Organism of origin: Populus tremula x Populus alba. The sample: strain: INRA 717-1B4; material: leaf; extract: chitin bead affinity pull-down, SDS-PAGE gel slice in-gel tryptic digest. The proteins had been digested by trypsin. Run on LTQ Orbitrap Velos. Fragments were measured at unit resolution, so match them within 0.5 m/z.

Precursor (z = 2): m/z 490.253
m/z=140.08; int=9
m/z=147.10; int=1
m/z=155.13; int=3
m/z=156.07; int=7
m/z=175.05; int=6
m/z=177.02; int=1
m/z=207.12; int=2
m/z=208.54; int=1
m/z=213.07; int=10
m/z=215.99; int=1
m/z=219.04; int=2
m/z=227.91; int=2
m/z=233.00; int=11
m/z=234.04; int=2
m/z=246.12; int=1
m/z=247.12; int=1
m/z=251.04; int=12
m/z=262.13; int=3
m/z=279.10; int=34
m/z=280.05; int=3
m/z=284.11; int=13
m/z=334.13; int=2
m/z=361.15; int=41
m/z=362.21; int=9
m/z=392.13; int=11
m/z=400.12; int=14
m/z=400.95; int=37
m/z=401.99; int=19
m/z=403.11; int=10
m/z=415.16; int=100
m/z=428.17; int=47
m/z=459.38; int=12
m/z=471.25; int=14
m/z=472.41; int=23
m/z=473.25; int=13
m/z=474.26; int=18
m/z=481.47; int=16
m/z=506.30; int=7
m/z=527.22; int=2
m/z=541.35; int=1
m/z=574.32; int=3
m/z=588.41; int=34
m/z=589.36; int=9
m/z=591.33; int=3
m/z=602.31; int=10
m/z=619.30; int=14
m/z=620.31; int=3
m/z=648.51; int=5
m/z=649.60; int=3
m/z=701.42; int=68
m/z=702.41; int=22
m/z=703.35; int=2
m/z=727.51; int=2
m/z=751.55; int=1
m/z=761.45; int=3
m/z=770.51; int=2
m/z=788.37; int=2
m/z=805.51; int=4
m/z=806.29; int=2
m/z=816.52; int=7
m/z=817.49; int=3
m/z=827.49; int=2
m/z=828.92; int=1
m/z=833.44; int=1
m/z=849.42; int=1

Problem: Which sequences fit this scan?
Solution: YDLNIWR (confidence 99%)

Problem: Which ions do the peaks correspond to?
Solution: 175.05: y1 | 251.04: a2 | 279.10: b2 | 361.15: y2 | 362.21: y2 isotope | 392.13: b3 | 474.26: y3 | 481.47: prec-18^2 | 506.30: b4 | 588.41: y4 | 589.36: y4 isotope | 591.33: a5 | 602.31: b5-17 | 619.30: b5 | 620.31: b5 isotope | 701.42: y5 | 702.41: y5 isotope | 788.37: b6-17 | 805.51: b6 | 816.52: y6 | 817.49: y6 isotope